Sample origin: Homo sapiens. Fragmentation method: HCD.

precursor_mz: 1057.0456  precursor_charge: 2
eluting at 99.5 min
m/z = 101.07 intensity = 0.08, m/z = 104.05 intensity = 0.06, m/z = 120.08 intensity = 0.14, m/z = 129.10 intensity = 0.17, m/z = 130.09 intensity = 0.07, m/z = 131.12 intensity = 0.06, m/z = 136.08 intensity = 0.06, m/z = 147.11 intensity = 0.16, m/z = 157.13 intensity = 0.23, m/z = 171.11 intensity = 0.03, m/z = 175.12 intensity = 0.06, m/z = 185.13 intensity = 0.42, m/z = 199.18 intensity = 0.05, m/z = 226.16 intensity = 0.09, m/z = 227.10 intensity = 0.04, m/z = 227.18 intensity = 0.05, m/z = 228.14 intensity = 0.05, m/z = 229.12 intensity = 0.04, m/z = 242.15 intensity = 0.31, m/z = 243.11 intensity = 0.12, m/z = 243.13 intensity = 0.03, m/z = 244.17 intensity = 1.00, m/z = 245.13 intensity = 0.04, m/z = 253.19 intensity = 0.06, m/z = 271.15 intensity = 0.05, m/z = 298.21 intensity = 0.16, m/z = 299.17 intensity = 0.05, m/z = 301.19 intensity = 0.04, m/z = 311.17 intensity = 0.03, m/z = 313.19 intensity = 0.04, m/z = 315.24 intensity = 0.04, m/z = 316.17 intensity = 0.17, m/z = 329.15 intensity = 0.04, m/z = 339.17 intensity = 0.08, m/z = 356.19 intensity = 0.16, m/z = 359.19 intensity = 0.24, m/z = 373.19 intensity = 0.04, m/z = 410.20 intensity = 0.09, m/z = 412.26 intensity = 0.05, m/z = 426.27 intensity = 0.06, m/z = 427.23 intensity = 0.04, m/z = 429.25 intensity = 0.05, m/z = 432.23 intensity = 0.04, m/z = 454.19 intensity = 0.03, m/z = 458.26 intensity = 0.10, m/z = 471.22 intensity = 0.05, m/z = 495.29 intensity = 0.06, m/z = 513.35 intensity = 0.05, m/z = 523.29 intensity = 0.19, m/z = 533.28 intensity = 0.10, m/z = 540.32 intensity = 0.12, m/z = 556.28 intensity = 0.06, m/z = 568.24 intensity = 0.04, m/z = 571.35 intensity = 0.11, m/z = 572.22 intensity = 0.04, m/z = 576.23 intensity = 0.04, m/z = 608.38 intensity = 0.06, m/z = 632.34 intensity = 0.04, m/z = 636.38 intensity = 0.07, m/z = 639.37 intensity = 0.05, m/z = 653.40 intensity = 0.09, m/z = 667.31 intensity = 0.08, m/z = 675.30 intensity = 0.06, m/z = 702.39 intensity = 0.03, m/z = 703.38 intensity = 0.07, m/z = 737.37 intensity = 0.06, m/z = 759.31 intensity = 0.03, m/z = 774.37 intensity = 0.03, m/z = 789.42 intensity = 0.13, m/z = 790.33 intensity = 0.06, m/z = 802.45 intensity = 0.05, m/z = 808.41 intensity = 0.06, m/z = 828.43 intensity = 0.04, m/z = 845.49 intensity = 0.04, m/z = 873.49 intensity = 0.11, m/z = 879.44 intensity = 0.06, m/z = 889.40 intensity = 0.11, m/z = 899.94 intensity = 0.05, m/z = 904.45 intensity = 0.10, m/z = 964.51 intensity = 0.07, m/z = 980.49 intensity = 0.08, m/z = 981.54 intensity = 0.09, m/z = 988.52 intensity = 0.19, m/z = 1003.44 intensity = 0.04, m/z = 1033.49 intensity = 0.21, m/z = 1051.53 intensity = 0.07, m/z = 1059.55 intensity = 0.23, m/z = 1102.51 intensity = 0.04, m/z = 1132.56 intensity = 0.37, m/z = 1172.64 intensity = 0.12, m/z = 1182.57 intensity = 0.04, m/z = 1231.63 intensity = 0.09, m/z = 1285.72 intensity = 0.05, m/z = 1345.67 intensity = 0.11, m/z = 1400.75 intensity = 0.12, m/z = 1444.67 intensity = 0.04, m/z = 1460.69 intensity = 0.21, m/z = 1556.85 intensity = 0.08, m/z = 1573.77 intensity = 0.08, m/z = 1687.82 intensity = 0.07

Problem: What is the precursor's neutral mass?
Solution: A neutral mass of 2112.077 Da follows from (m/z − 1.00728) × 2.

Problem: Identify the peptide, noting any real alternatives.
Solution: ALIQNLDNVVEDSMLVDPK [0.99]

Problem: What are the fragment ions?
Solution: 147.11 y1, 244.17 y2, 359.19 y3, 458.26 y4, 571.35 y5, 702.39 y6, 789.42 y7, 904.45 y8, 1033.49 y9, 1132.56 y10, 1231.63 y11, 1345.67 y12, 1460.69 y13, 1573.77 y14, 1687.82 y15, 185.13 b2, 298.21 b3, 426.27 b4, 540.32 b5, 653.40 b6, 981.54 b9, 129.10 y1-H2O, 130.09 y1-NH3, 226.16 y2-H2O, 899.94 y16-NH3++, 523.29 b5-NH3, 636.38 b6-NH3, 964.51 b9-NH3, 157.13 a2, 199.18 internal-LI-CO, 227.18 internal-LI, 228.14 internal-NL, 229.12 internal-LD, 242.15 internal-IQ, 243.11 internal-QN, 245.13 internal-ML, 313.19 internal-NVV, 329.15 internal-DNV, 356.19 internal-IQN, 471.22 internal-QNLD, 101.07 Q immonium, 104.05 M immonium

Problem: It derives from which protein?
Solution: Vigilin (HDLBP, Q00341), residues 792 to 810.

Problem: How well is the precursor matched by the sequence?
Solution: Calculated m/z: 1057.0459; error: -0.3 ppm.